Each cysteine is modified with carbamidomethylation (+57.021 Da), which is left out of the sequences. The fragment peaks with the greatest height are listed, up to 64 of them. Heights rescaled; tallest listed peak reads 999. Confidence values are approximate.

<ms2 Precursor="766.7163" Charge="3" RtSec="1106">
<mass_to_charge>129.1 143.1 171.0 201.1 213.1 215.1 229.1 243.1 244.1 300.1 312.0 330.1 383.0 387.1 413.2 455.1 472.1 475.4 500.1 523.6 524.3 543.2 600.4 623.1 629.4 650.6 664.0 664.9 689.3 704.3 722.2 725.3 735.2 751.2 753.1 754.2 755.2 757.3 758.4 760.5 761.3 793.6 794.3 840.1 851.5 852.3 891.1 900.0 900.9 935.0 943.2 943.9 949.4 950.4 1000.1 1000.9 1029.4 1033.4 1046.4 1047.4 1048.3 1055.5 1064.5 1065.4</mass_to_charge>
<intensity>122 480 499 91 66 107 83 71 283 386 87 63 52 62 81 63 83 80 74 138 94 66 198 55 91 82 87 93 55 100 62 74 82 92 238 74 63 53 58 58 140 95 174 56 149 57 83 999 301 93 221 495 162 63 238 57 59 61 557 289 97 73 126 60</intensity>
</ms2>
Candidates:
  AVELSPDSGDGSHPPPIVANNPK, probability 0.99
Modified residues: none
Share of listed intensity explained: 62%
Cleavages seen: 11 of 22
Residues the ladder does not order: A1-V2, S8-H13, P15-V18, P22-K23
Assigned peaks: y(2) +PK = 244.1, y(4) +NN = 472.1, y(5) +A = 543.2, y(9) = 949.4, y(9)^2 = 475.4, y(10) +P = 1046.4, y(16)^2 = 794.3, y(17)^2 +D = 851.5, y(18)^2 +P = 900.0, y(18)^3 = 600.4, y(19)^2 +S = 943.9, y(19)^3 = 629.4, y(20)^2 +L = 1000.1, y(21)^2 +E = 1064.5, b(2) +AV = 171.0, b(3) +E = 300.1, b(4) +L = 413.2, b(5) +S = 500.1, y(1)-18 = 129.1, y(4)-17 = 455.1, y(21)-18^2 = 1055.5, a(2) = 143.1, y(9)+i = 950.4, y(10)+i = 1047.4

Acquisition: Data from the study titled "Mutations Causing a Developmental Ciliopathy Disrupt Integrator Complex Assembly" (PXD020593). The study's record names Drosophila melanogaster and Homo sapiens. Recorded for this sample: strain: S2. Enzyme used for proteolysis: trypsin. Recorded on Orbitrap Fusion. Expect fragment mass errors of up to 0.5 m/z.